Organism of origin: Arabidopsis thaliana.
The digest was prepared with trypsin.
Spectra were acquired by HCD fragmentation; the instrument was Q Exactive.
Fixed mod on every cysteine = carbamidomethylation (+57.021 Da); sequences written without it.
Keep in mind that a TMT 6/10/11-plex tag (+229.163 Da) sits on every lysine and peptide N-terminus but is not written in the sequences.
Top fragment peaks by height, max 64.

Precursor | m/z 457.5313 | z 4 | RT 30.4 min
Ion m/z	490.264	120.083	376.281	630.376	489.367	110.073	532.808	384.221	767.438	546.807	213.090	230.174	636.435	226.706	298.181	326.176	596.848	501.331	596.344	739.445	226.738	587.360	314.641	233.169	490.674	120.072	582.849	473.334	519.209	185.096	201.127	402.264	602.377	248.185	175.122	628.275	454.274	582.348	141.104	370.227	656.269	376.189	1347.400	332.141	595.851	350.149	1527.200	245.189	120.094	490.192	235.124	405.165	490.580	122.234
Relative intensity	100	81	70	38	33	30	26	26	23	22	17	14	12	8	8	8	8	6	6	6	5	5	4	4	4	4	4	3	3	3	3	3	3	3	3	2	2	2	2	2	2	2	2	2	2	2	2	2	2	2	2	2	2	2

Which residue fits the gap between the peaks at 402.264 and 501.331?
The residue matching the gap of 99.067 is valine (V), residue mass 99.068.

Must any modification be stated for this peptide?
The answer is no.

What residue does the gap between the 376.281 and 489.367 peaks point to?
The interval measures 113.086 and matches leucine or isoleucine (L/I), residue mass 113.084.

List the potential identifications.
TAVEHPDIVFLK [99%]

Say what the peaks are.
immonium H 110.073; immonium F 120.083; internal PD-CO 185.096; internal PD 213.090; whole tag 230.174; internal HP 235.124; y2++ 245.189; internal PDI 326.176; internal HPD 350.149; y1+ 376.281; b5++ 384.221; b2+ 402.264; a3+ 473.334; y2+ 489.367; b7++ 490.264; b3+ 501.331; b8++ 546.807; b9++ 596.344; b9++ M+1 596.848; a4+ 602.377; b4+ 630.376; y3+ 636.435; a5+ 739.445; b5+ 767.438

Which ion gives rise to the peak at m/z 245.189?
The peak at m/z 245.189 is y2++: the last 2 residues (LK), charge 2+.

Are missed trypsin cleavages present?
Zero.